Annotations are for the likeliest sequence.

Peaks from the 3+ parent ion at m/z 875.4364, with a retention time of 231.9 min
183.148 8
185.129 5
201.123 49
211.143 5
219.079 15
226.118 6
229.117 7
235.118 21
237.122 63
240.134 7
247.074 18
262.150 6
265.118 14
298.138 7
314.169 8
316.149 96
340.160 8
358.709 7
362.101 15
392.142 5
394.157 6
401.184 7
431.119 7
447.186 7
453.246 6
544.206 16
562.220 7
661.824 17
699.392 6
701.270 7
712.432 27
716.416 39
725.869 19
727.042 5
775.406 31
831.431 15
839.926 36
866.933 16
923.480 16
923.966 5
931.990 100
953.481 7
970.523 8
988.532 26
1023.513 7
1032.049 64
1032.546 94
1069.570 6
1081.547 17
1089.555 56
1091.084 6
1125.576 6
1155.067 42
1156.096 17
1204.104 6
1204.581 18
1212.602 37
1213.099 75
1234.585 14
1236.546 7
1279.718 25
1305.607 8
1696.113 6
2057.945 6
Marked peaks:
- y2 +SR, 262.150
- y6, 716.416
- y6++, 358.709
- y7 +D, 831.431
- y11++, 661.824
- y12++ +K, 725.869
- y13++ +V, 775.406
- y14++ +E, 839.926
- y16++ +IA, 931.990
- y17++ +I, 988.532
- y18++ +S, 1032.049
- y19++ +D, 1089.555
- y20++ +M, 1155.067
- y21++ +D, 1212.602
- b2 +SL, 201.123
- b3 +D, 316.149
- b4 +M, 447.186
- b5 +D, 562.220
- y6-NH3, 699.392
- y10-NH3, 1234.585
- y11-NH3, 1305.607
- y15-NH3++, 866.933
- y16-NH3++, 923.480
- y21-NH3++, 1204.104
- b3-H2O, 298.138
- b5-H2O, 544.206
- internal-IA, 185.129
- internal-DM-CO, 219.079
- internal-LD, 229.117
- internal-DM, 247.074
- internal-IAE, 314.169
- internal-DMD, 362.101
- y18++ M+1, 1032.546
- y21++ M+1, 1213.099
Sequence: SLDMDSIIAEVKAQYEDIANRSR
Certainty: 0.99
Competing matches: none found
Formula: C110H182N32O40S
Monoisotopic mass: 2623.2912 Da
Error: -1.5 ppm
Protein: Keratin, type II cytoskeletal 8 (KRT8, P05787)
Residues: 253-275

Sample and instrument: Sample species: Homo sapiens. Protease used: trypsin. Fragmentation | HCD.